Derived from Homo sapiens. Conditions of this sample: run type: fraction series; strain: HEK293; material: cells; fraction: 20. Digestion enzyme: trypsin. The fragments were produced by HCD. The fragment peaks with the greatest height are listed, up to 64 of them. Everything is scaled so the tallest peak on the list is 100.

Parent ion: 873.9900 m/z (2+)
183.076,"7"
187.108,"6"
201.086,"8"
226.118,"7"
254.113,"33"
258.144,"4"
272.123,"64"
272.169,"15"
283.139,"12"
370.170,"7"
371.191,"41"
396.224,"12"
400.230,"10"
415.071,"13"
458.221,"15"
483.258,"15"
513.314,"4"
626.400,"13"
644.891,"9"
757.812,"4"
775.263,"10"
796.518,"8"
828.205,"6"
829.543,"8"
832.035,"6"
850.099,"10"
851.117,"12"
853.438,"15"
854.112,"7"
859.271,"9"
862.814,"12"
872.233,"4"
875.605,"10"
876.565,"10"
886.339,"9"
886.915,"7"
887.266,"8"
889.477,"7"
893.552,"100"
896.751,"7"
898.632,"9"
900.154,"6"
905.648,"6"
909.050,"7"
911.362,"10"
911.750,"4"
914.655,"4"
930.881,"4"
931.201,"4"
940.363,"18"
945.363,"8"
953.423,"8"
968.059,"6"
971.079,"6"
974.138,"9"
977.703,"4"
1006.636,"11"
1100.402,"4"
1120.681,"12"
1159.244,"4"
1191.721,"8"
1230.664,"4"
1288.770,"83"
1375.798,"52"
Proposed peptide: [Carbamyl]-ASAVSPANLPAVLLQPR, probability 90%
PTMs: carbamylation on the N-terminus
Formula: C77H131N23O23
Matched intensity: 41%
Cleavages seen: 10 of 16
Neutral mass: 1745.965 Da
Order not fixed by the main ion series: A1-V4, P10-V12, P16-R17
Fragment assignments: 272.169 [y2], 400.230 [y3], 513.314 [y4], 626.400 [y5], 893.552 [y8], 1006.636 [y9], 1120.681 [y10], 1191.721 [y11], 1288.770 [y12], 644.891 [y12^2+], 1375.798 [y13], 258.144 [internal SAV], 283.139 [internal PAN], 370.170 [internal SPAN], 396.224 [internal PANL]